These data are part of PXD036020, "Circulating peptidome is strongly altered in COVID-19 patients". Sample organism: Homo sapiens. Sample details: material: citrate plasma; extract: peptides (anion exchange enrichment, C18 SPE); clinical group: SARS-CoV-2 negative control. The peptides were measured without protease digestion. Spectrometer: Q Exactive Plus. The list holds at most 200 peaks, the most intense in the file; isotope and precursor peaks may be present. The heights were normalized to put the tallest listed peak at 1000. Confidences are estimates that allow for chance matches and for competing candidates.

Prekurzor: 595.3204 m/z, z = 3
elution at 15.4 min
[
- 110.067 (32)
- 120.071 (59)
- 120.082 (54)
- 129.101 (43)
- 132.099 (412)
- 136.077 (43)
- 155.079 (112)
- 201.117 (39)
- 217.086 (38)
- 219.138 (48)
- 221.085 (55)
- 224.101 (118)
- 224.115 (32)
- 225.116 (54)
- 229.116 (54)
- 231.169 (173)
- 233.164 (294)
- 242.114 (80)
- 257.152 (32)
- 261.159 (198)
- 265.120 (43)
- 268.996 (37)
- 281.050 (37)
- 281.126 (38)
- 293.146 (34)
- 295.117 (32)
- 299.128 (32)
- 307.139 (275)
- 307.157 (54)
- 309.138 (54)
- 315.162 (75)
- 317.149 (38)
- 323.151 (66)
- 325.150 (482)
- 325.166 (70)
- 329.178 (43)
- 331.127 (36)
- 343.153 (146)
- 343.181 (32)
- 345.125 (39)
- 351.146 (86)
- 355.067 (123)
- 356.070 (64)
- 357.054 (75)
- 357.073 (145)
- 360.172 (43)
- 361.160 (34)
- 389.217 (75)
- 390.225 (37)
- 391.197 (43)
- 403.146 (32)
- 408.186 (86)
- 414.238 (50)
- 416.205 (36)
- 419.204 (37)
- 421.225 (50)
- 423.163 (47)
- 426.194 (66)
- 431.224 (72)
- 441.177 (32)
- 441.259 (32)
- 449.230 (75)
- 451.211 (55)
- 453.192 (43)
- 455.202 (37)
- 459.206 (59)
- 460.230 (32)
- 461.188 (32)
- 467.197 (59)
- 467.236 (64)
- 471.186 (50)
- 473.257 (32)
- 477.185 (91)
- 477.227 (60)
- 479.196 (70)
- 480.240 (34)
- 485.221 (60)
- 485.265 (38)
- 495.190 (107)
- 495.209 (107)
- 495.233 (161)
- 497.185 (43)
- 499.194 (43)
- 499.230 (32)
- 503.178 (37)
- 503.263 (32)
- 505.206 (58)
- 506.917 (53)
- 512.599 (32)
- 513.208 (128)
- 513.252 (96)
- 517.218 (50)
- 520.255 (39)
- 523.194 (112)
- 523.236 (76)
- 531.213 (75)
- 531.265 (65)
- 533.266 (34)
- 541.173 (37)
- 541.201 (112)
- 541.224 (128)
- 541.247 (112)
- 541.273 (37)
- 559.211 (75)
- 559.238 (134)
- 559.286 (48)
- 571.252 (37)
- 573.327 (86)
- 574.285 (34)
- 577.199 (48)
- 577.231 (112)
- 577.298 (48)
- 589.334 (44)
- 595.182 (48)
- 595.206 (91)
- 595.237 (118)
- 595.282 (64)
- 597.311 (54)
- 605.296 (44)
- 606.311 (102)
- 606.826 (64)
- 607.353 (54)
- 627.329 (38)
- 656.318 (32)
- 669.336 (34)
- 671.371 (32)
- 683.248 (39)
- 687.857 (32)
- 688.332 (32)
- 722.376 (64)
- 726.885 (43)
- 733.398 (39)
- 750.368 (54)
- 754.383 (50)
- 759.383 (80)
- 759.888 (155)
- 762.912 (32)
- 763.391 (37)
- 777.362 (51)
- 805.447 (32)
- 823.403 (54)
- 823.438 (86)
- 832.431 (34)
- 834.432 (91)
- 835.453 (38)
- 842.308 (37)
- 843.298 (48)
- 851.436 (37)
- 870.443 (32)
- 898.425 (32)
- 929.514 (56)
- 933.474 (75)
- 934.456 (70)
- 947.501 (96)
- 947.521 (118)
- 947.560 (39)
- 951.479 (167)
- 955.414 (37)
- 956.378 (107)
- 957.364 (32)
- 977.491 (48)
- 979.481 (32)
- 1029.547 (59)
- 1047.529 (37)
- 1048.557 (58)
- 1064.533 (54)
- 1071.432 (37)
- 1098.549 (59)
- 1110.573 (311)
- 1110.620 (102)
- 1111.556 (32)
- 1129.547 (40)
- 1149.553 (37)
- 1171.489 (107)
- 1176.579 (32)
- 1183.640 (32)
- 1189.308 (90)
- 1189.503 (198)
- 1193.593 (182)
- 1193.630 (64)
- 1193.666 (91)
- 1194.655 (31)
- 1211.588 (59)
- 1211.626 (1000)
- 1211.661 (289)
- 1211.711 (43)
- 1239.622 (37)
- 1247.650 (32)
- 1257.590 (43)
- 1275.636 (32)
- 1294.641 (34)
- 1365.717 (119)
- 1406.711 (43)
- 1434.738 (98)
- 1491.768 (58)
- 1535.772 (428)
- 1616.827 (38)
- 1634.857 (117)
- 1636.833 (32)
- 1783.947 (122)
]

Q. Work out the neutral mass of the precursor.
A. Evaluating 3 × (m/z − 1.00728) gives 1782.939 Da.

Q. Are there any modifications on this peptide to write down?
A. No modification to report.

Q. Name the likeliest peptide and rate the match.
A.
  FIQTDKTIYTPGSTVL, confident

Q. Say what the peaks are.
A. 132.099 (y(1)) | 231.169 (y(2)) | 573.327 (y(6)) | 261.159 (b(2)) | 389.217 (b(3)) | 605.296 (b(5)) | 733.398 (b(6)) | 834.432 (b(7)) | 947.521 (b(8)) | 1110.573 (b(9)) | 1211.626 (b(10)) | 606.311 (b(10)^2) | 1365.717 (b(12)) | 929.514 (b(8)-H2O) | 1193.630 (b(10)-H2O) | 597.311 (b(10)-H2O^2) | 1434.738 (b(13)-H2O) | 1535.772 (b(14)-H2O) | 1634.857 (b(15)-H2O) | 233.164 (a(2)) | 577.298 (a(5)) | 1783.947 (p) | 224.101 (int. PGS-H2O) | 242.114 (int. PGS) | 120.082 (imm. F) | 136.077 (imm. Y)

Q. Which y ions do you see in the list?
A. y1, y2 and y6.

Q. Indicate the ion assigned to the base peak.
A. mz=1211.626; ion=b(10); description=the first 10 residues (FIQTDKTIYT), charge 1+

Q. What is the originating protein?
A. Complement C3 (C3, P01024), residues 131 to 146; the same sequence is also encoded elsewhere (other genes: 1).